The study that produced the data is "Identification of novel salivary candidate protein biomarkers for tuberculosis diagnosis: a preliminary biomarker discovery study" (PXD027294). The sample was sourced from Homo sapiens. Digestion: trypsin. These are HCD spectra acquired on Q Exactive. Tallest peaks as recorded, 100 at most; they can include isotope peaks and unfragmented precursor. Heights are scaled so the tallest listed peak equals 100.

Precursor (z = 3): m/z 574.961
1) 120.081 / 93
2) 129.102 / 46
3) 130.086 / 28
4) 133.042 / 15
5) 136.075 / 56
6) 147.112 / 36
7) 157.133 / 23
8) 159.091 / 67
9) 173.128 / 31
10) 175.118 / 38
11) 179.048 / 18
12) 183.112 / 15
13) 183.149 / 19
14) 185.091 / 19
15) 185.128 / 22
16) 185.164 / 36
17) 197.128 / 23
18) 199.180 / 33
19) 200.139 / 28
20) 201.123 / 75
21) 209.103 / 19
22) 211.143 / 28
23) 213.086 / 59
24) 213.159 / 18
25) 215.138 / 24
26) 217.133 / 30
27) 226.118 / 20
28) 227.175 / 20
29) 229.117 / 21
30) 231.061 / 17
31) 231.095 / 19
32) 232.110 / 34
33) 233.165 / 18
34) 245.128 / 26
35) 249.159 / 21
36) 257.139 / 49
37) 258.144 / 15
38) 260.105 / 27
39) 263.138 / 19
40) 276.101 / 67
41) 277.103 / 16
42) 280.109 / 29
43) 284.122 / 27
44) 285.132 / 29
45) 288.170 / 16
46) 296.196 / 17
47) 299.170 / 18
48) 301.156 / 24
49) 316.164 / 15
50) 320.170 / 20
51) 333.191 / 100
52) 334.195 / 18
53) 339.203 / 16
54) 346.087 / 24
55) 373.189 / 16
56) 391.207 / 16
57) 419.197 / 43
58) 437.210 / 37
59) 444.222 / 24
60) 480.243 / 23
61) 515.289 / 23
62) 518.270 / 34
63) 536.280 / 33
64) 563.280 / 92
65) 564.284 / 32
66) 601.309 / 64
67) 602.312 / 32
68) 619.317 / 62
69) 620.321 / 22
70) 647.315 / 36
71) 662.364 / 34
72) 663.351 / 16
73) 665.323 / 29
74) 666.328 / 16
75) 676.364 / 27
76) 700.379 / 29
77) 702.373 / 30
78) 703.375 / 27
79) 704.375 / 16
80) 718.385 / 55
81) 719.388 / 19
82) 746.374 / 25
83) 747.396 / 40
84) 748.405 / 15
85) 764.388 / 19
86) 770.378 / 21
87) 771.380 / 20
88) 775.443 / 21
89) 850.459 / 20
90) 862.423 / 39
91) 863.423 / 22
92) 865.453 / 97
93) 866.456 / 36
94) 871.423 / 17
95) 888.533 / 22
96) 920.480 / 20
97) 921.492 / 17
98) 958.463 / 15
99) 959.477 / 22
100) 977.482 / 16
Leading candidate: EAVHVT[Formyl]VPDAITEWK (good, 90%)
Modifications: formylation on T6
Formula: C78H119N19O25
Monoisotopic mass: 1721.8625 Da
Bond coverage: 10 of 14
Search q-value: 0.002
Taxon: Homo sapiens
Precursor neutral mass: 1721.861 Da
Residues the ladder does not order: E1-H4, T12-E13
Matched peaks: 129.102 [y1-H2O+], 130.086 [y1-NH3+], 147.112 [y1+], 159.091 [imm(W)], 284.122 [int PDA], 316.164 [y2-NH3+], 333.191 [y2+], 334.195 [y2+ iso1], 419.197 [b4-H2O+], 437.210 [b4+], 444.222 [y3-H2O+], 480.243 [y8++], 518.270 [b5-H2O+], 536.280 [b5+], 563.280 [y4+], 564.284 [y4+ iso1], 647.315 [b6-H2O+], 665.323 [b6+], 666.328 [b6+ iso1], 676.364 [y5+], 746.374 [b7-H2O+], 747.396 [y6+], 748.405 [y6+ iso1], 764.388 [b7+], 862.423 [y7+], 863.423 [y7+ iso1], 958.463 [b9-H2O+], 959.477 [y8+]